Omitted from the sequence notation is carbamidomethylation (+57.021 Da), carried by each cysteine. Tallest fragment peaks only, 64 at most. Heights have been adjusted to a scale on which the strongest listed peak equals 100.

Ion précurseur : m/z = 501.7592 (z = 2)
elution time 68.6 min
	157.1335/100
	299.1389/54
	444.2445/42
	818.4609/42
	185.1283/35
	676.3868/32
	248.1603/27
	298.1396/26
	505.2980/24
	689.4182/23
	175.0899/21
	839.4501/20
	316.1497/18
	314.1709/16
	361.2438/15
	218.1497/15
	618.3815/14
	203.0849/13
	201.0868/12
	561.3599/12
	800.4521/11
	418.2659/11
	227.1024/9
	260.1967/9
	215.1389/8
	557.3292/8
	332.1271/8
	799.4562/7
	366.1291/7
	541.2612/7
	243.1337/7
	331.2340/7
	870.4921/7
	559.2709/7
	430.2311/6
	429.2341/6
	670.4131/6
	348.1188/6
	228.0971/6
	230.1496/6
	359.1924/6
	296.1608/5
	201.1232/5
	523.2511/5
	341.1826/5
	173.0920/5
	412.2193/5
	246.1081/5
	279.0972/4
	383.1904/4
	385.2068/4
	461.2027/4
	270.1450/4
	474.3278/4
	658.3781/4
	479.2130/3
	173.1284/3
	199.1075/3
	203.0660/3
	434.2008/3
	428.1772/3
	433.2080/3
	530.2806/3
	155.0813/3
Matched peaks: y2-H2O = 230.1496, y2 = 248.1603, int(DSL-H2O) = 298.1396, a2 = 299.1389, int(DSL) = 316.1497, int(YDS-H2O) = 348.1188, y3 = 361.2438, int(YDS) = 366.1291, int(DSLL) = 429.2341, y4 = 474.3278, int(YDSL) = 479.2130, y5 = 561.3599, y6-H2O = 658.3781, y6 = 676.3868, y7 = 839.4501
Peptide: YYDSLLTK
Reliability: 99%
Alternatives: none found
PTMs: none
Chemical formula: C47H71N9O15
Theoretical neutral mass: 1001.5070 Da
Precursor error: -3.1 ppm
From protein: Pyruvate carboxylase (pyc, Q5LU87)
Residues: 391-398
Neutral mass: 1001.504 Da
Probably mixed in: AIEALSSAIK (2+, m/z 501.79): b2 = 185.1283, y2 = 260.1967, b3 = 314.1709, y3 = 331.2340, b4 = 385.2068, y4 = 418.2659, y5 = 505.2980, y6 = 618.3815, y7 = 689.4182, y8 = 818.4609

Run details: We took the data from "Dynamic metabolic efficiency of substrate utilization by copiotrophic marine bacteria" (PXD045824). Organisms in this study: Alteromonas macleodii and Ruegeria pomeroyi DSS-3. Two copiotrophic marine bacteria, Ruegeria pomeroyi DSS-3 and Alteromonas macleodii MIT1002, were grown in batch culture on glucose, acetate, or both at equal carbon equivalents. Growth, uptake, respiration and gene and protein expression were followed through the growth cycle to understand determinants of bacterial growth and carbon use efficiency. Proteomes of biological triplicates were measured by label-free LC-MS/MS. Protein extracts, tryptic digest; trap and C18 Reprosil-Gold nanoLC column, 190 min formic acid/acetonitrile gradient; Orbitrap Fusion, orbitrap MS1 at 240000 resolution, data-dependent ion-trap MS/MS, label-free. Sample details: strain: DSS-3; material: cells; medium: glucose + acetate. The proteins had been digested by trypsin. Run on Orbitrap Fusion.